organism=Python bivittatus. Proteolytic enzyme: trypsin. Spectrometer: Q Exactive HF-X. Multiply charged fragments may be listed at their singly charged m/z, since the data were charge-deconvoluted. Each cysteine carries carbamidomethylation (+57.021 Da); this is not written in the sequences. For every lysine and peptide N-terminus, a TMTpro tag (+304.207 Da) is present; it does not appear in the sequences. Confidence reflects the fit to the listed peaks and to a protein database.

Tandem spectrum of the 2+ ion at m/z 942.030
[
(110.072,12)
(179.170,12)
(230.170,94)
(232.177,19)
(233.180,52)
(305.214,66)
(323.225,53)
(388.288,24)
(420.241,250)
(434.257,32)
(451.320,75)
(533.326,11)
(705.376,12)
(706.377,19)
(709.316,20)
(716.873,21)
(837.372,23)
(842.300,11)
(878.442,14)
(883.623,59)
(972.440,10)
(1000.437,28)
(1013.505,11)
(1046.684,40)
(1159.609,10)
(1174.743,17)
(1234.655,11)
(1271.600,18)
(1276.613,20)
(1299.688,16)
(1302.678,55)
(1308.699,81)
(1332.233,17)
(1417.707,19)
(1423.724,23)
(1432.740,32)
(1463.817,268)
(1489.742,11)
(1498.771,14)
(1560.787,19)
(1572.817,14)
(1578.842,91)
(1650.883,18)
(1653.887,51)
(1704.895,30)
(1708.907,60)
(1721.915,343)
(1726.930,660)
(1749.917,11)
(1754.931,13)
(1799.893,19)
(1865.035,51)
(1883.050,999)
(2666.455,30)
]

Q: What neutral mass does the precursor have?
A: A neutral mass of 1882.045 Da follows from (m/z − 1.00728) × 2.

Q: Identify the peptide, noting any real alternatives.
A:
1. N(deam)CEQYKK: very strong, 99%

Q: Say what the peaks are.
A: y_1 at 451.320, y_2 at 883.623, y_3 at 1046.684, y_4 at 1174.743, y_6 at 1463.817, b_1 at 420.241, b_3 at 709.316, b_4 at 837.372, b_5 at 1000.437, b_6 at 1432.740, b_6^2+ at 716.873, a_5 at 972.440, precursor at 1883.050, cleaved tag at 305.214

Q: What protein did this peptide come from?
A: Alpha-fetoprotein-like (LOC103063227, A0A9F5IVF7), residues 350 to 356 (shared; other genes: 1).

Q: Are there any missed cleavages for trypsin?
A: Count: 1. Location: after K6.

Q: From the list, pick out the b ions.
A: b1, b3, b4, b5 and b6.

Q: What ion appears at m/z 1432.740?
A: At m/z 1432.740: b_6, corresponding to the first 6 residues (NCEQYK), charge 1+.